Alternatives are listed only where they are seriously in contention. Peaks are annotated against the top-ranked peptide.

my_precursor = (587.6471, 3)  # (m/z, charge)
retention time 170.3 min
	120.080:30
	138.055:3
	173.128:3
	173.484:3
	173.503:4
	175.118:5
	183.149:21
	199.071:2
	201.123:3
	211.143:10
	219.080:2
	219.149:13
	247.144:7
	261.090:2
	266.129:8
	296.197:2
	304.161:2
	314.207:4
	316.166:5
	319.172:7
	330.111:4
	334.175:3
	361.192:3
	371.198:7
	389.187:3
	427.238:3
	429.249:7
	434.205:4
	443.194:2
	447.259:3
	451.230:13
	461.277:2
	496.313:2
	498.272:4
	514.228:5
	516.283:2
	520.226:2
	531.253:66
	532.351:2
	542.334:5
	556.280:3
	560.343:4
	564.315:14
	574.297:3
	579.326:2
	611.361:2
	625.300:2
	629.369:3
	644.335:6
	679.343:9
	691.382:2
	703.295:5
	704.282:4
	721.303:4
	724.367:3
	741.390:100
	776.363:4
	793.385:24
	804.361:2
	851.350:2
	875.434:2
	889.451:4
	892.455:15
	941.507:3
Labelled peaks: y3 = 319.172, y5 = 531.253, y5^2+ = 266.129, y6 = 644.335, y7 = 741.390, y7^2+ = 371.198, y9 = 941.507, b2 = 247.144, b3 = 334.175, b4 = 447.259, b5 = 560.343, b6 = 691.382, y5-NH3 = 514.228, y7-NH3 = 724.367, b3-H2O = 316.166, b4-H2O = 429.249, b5-H2O = 542.334, b8-H2O = 889.451, a2 = 219.149, a5 = 532.351, internal-SI-CO = 173.128, internal-IP-CO = 183.149, internal-SI = 201.123, internal-IP = 211.143, internal-ME = 261.090, internal-SIL-H2O = 296.197, internal-SIL = 314.207, internal-PLPDR = 579.326, imm. F = 120.080
Best candidate: FVSILMESIPLPDRGS [0.99]
Modified residues: none; Chemical formula: C79H129N19O24S; Calculated mass: 1759.9179 Da; Share of listed intensity explained: 67%; Protein's organism: Mus musculus

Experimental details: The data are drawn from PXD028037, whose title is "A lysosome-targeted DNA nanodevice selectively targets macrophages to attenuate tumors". The sample originates from Mus musculus. The study asks why tumor-associated macrophages cross-present antigens poorly, linking this to hyperactive lysosomal cysteine protease activity, and tests a lysosome-targeted DNA nanodevice (E64-DNA) that inhibits these proteases in mouse tumor models. Proteomics compared whole-cell lysates of M1 and M2 bone marrow-derived macrophages and sorted M1-like and M2-like tumor-associated macrophages. The enzyme used for digestion was trypsin. Recorded with HCD fragmentation (instrument: Orbitrap Fusion Lumos).